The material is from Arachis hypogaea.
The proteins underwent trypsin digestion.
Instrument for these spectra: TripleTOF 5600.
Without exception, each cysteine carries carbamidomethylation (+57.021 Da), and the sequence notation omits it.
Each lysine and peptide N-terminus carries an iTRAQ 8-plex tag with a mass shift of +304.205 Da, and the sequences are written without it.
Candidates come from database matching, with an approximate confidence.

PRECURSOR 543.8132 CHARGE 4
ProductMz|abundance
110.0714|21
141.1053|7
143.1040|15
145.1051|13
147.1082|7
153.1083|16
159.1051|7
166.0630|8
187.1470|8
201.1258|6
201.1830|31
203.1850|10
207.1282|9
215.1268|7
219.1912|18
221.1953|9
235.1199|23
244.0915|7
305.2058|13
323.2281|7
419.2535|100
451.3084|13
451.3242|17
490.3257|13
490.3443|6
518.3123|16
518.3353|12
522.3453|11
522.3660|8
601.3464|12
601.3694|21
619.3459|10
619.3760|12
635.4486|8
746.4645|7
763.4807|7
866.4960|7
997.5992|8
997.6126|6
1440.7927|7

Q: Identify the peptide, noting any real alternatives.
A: NVTILDQSPHQLAK - 99%

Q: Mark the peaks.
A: b1 419.2535, internal PH 235.1199, imm(H) 110.0714, b3-H2O 601.3694, y1 451.3242, a2 490.3257, b3 619.3760, y2 522.3453, y3 635.4486, internal DQ 244.0915, y4-NH3 746.4645, y10 1440.7927, internal VT 201.1258, y6 997.6126

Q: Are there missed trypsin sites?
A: Missed sites: 0.

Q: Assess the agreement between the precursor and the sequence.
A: From the calculated m/z, 543.8204, an error of -13.2 ppm follows.

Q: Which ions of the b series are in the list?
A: b1 and b3.